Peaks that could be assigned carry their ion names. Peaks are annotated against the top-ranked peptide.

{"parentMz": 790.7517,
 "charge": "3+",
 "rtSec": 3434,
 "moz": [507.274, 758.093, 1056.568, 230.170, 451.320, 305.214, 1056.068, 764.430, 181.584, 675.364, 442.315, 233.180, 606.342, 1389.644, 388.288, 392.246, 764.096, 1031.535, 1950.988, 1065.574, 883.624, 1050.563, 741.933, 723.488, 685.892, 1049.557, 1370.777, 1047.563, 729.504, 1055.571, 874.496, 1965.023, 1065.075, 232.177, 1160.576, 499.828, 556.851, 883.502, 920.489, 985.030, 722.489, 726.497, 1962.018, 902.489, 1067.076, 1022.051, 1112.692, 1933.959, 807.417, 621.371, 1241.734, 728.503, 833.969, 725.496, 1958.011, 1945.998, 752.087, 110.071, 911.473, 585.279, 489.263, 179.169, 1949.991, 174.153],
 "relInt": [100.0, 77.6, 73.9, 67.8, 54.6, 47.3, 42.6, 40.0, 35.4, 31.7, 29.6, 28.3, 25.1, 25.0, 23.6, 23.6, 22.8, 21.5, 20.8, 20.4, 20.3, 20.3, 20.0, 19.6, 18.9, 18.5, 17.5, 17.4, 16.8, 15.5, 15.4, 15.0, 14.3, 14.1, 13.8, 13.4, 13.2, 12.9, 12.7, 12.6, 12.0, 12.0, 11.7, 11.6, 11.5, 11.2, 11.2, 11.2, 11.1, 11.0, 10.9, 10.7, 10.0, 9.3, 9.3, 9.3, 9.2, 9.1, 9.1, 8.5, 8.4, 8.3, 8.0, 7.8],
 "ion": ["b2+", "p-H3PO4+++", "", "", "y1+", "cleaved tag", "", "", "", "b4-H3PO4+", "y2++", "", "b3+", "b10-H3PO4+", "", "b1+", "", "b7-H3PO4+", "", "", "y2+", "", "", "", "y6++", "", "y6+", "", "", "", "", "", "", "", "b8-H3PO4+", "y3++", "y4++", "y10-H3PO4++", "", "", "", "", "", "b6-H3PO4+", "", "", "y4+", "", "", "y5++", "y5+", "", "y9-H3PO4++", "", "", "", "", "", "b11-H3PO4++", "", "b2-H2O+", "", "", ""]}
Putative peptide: (+304.21)-SDVS(+79.97)NIEENDK(+304.21)K(+304.21) (prob. 0.99)
Mods: a TMTpro tag on the N-terminus, phosphorylation on S4, a TMTpro tag on K11 and a TMTpro tag on K12; Chemical formula: C79[13C]21H168N19[15N]6O37P; Share of listed intensity explained: 45%; Order not fixed by the main ion series: S4-I6

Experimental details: Species of origin: Plasmodium falciparum 3D7. Sample conditions: strain: 3D7; material: schizonts; treatment: compound 2 for 2 h then washout for 15 min; extract: phosphopeptides (SMOAC TiO2 and Fe-NTA), high pH reversed-phase fraction; tmt mix: PKG-GFP control, pkg T695A and pkg T695E lines (rapamycin treated), 3 biological x 2 technical replicates; fraction: 4. Enzyme: trypsin. MS/MS on Orbitrap Eclipse, fragmentation by HCD.